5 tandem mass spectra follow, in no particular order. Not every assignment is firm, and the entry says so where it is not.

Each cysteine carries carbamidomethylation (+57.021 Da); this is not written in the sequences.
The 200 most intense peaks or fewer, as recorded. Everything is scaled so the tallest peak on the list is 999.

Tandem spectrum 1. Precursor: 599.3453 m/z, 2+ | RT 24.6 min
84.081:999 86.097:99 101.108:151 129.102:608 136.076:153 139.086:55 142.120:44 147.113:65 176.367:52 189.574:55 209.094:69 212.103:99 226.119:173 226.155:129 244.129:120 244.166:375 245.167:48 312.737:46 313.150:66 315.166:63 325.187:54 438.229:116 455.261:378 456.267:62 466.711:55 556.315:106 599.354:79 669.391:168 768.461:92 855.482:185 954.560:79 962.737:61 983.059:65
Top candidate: KDVSVITPNPK (99%)
Matched intensity: 78%
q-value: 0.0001
Fragment matches:
147.11 → y1 +K
244.17 → y2 +P
455.26 → y4 +PN
669.39 → y6 +IT
768.46 → y7 +V
954.56 → y9 +VS
244.13 → b2 +KD
129.10 → y1-H2O
226.16 → y2-H2O
438.23 → y4-NH3
226.12 → b2-H2O
325.19 → b3-H2O
101.11 → a1
212.10 → internal-PN
313.15 → internal-TPN
84.08 → immonium K-NH3
86.10 → immonium L/I
245.17 → y2+i
456.27 → y4+i

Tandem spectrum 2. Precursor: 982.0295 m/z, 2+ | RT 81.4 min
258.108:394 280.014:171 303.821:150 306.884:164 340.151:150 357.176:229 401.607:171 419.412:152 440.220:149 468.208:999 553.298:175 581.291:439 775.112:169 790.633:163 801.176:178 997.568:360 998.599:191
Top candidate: [-17.0265]-QVEQLVTANPQIDAAALAK (60%); alternatively another sequence or form (40%)
Fragment matches:
997.57 → y10
340.15 → b3 +[-17.0265]-QVE
468.21 → b4 +Q
581.29 → b5 +L
553.30 → a5
258.11 → internal-EQ
357.18 → internal-VEQ

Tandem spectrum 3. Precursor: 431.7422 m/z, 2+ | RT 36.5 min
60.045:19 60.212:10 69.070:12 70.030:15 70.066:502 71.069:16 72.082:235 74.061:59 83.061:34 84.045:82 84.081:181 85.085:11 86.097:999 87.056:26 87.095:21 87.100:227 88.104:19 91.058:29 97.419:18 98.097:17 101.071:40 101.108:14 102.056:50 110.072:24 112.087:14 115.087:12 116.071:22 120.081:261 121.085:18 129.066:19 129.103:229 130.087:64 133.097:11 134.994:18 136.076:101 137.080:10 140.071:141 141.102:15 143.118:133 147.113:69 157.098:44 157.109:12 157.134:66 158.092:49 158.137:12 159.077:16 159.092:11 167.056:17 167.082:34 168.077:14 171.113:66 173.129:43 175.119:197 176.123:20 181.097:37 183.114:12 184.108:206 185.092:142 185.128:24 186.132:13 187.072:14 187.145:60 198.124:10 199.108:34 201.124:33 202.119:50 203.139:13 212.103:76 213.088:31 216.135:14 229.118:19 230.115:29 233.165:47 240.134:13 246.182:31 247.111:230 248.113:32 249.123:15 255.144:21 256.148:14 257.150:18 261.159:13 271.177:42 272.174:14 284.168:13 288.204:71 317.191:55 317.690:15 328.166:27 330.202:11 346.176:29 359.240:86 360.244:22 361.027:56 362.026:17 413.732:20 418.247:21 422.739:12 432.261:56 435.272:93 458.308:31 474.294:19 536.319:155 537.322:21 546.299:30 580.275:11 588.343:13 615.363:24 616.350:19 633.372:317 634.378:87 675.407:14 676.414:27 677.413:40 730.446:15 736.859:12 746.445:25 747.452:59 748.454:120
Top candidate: QTPTFLR (98%)
Matched intensity: 53%
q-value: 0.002
Fragment matches:
175.12 → y1 +R
288.20 → y2 +L
435.27 → y3 +F
536.32 → y4 +T
633.37 → y5 +P
317.19 → y5²⁺
230.12 → b2 +QT
157.11 → y1-H2O
158.09 → y1-NH3
271.18 → y2-NH3
418.25 → y3-NH3
615.36 → y5-H2O
616.35 → y5-NH3
212.10 → b2-H2O
213.09 → b2-NH3
101.07 → a1
202.12 → a2
422.74 → prec-H2O²⁺
171.11 → internal-TP-CO
181.10 → internal-TP-H2O
199.11 → internal-TP
233.17 → internal-FL-CO
249.12 → internal-TF
261.16 → internal-FL
328.17 → internal-PTF-H2O
346.18 → internal-PTF
70.07 → immonium P
74.06 → immonium T
84.05 → immonium Q-NH3
86.10 → immonium L/I
112.09 → immonium R-NH3
120.08 → immonium F
71.07 → immonium P+i
87.10 → immonium L/I+i
88.10 → immonium L/I+2i
121.09 → immonium F+i
176.12 → y1+i
317.69 → y5²⁺+i
537.32 → y4+i
634.38 → y5+i

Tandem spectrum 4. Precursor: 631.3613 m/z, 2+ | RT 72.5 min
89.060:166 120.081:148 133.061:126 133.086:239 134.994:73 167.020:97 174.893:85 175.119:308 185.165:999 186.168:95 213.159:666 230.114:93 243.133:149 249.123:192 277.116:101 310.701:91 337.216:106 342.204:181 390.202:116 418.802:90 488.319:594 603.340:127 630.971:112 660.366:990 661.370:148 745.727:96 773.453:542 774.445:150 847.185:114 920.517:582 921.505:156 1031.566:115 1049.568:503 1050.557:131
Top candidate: VLEFLGDTVIR (99%)
Matched intensity: 76%
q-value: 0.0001
Fragment matches:
175.12 → y1 +R
488.32 → y4 +TVI
603.34 → y5 +D
660.37 → y6 +G
773.45 → y7 +L
920.52 → y8 +F
1049.57 → y9 +E
213.16 → b2 +VL
342.20 → b3 +E
185.17 → a2
243.13 → internal-LE
249.12 → internal-EF-CO
277.12 → internal-EF
390.20 → internal-LEF
120.08 → immonium F
186.17 → a2+i
661.37 → y6+i

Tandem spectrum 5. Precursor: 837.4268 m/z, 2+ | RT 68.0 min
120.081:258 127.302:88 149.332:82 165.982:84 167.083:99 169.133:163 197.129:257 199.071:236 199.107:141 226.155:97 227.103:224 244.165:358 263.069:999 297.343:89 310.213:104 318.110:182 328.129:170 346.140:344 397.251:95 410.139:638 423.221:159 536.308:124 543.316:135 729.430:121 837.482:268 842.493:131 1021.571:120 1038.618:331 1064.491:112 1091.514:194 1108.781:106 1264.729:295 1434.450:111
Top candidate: M[+15.9949]DFPEPVISVAVEPK (90%)
Matched intensity: 72%
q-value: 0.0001
Fragment matches:
244.17 → y2 +PK
543.32 → y5 +AVE
842.49 → y8 +ISV
1038.62 → y10 +PV
1264.73 → y12 +PE
263.07 → b2 +M[+15.9949]D
410.14 → b3 +F
226.16 → y2-H2O
199.07 → b2-CH4SO
346.14 → b3-CH4SO
169.13 → internal-PV-CO
197.13 → internal-PV
199.11 → internal-PE-CO
227.10 → internal-PE
310.21 → internal-PVI
423.22 → internal-PEPV
536.31 → internal-PEPVI
120.08 → immonium F

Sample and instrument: Digest: trypsin. Instrument: Q Exactive; fragmentation: HCD.